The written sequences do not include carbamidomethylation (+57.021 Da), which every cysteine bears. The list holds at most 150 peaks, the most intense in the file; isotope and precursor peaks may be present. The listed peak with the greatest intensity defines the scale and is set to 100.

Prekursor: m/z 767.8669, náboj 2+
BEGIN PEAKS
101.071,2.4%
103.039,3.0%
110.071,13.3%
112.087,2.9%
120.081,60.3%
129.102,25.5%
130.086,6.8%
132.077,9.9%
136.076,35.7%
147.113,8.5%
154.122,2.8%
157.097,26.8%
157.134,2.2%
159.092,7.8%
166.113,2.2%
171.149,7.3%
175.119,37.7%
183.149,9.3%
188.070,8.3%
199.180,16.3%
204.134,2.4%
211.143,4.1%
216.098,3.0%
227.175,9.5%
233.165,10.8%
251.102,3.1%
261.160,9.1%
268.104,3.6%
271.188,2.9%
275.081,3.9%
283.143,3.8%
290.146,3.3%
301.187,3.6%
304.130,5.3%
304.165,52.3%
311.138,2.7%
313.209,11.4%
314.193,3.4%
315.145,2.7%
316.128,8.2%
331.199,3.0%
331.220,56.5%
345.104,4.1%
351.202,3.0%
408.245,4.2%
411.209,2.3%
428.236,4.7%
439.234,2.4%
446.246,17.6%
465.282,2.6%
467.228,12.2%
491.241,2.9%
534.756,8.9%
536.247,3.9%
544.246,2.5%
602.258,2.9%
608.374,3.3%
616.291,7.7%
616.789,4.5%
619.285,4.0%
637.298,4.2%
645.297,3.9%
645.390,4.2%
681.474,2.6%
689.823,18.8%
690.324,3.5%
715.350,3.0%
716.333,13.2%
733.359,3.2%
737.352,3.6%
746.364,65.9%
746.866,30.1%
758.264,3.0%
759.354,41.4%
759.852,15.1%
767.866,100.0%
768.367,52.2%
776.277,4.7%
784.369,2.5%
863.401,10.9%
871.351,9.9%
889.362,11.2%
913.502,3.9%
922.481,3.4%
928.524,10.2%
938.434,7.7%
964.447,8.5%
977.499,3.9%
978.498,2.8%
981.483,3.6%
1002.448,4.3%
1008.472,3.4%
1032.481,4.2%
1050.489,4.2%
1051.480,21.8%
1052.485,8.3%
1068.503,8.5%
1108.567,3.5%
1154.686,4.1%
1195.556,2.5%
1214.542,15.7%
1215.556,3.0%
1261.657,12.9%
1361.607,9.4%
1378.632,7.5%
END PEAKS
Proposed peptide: [Carbamyl]-LFYSTFATDDRR (confidence 90%)
Molecular formula: C68H99N19O22 | Monoisotopic mass: 1533.7212 Da | Precursor mass error: -1.3 ppm | Share of listed intensity explained: 64% | Bonds covered: 8 of 11 | Precursor neutral mass: 1533.719 Da | Order taken from the database: T5-F6, A7-D9
Fragment ions:
* 175.119 = y1
* 331.220 = y2
* 446.246 = y3
* 733.359 = y6
* 491.241 = y8^2
* 1068.503 = y9
* 534.756 = y9^2
* 616.291 = y10^2
* 1378.632 = y11
* 689.823 = y11^2
* 157.097 = b1
* 304.165 = b2
* 467.228 = b3
* 313.209 = y2-18
* 314.193 = y2-17
* 428.236 = y3-18
* 544.246 = y4-17
* 645.297 = y5-17
* 715.350 = y6-18
* 716.333 = y6-17
* 863.401 = y7-17
* 964.447 = y8-17
* 1050.489 = y9-18
* 1051.480 = y9-17
* 1214.542 = y10-17
* 1361.607 = y11-17
* 536.247 = b4-18
* 637.298 = b5-18
* 784.369 = b6-18
* 129.102 = a1
* 439.234 = a3
* 759.354 = prec-17^2
* 767.866 = prec^2
* 251.102 = internal YS
* 283.143 = internal FY-28
* 311.138 = internal FY
* 112.087 = immonium R-17
* 120.081 = immonium F
* 136.076 = immonium Y
* 616.789 = y10^2 iso1
* 690.324 = y11^2 iso1
* 759.852 = prec-17^2 iso1
* 768.367 = prec^2 iso1
* 1052.485 = y9-17 iso1

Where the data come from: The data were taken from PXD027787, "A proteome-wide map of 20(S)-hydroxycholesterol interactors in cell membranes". In terms of species, the sample is from Mus musculus. The sample: strain: NIH3T3; material: cell lysate; extract: biotinylated 20(S)-hydroxycholesterol probe pulldown. The sample was digested using trypsin. Fragmentation type: HCD.